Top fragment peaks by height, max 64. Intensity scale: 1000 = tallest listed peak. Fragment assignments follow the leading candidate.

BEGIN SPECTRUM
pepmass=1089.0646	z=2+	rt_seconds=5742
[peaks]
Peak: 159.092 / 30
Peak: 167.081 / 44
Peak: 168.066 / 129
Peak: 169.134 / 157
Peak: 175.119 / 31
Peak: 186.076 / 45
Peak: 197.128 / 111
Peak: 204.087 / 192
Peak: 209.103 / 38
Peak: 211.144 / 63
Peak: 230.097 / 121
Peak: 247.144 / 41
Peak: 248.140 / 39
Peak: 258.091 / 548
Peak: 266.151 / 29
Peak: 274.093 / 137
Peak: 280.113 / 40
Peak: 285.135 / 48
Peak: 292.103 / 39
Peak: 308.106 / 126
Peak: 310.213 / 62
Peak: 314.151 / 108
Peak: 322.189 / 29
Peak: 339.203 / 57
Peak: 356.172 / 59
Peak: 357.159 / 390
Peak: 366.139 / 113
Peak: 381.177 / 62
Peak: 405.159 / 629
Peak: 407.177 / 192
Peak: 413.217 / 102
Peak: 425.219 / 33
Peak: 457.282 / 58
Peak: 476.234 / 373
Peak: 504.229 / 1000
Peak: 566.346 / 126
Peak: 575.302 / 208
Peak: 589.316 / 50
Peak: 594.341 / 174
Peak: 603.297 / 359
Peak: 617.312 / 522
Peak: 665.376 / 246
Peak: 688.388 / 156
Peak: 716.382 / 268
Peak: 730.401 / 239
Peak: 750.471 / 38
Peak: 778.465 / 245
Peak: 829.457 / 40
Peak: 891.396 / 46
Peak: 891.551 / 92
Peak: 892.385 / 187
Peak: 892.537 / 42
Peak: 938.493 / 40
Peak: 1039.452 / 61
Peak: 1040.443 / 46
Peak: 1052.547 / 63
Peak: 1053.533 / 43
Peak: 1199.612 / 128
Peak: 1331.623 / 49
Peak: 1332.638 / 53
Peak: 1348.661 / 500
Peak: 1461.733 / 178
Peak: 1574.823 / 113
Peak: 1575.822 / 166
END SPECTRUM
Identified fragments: 892.385 -> y7+, 1039.452 -> y8+, 1348.661 -> y11+, 1461.733 -> y12+, 1574.823 -> y13+, 197.128 -> b2+, 357.159 -> b3+, 504.229 -> b4+, 603.297 -> b5+, 716.382 -> b6+, 829.457 -> b7+, 1331.623 -> y11-NH3+, 169.134 -> a2+, 476.234 -> a4+, 575.302 -> a5+, 688.388 -> a6+, 310.213 -> int PLV, 322.189 -> int HAL, 356.172 -> int FHA, 405.159 -> int PC(cam)F, 407.177 -> int C(cam)FV, 457.282 -> int PLVF, 594.341 -> int PLVFH, 617.312 -> int PC(cam)FVI, 665.376 -> int PLVFHA, 730.401 -> int PC(cam)FVII, 1332.638 -> y11-NH3+ M+1, 1575.822 -> y13+ M+1
Proposed sequence: VPC(cam)FVIIPLVFHALC(cam)NFM - highly likely
Molecular formula: C104H157N23O22S3
Error: +5.1 ppm
Backbone bonds with an ion: 8 of 17
From protein: GPI inositol-deacylase (Pgap1, Q3UUQ7)
Protein positions: 905-922

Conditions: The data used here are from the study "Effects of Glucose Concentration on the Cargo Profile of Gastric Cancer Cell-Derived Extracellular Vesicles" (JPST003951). This sample is of Mus musculus origin. Sample conditions: strain: GAN-KP gastric cancer cells; material: extracellular vesicles from conditioned medium. The proteins were cleaved with trypsin. The mass spectrometer used for acquisition was Q Exactive.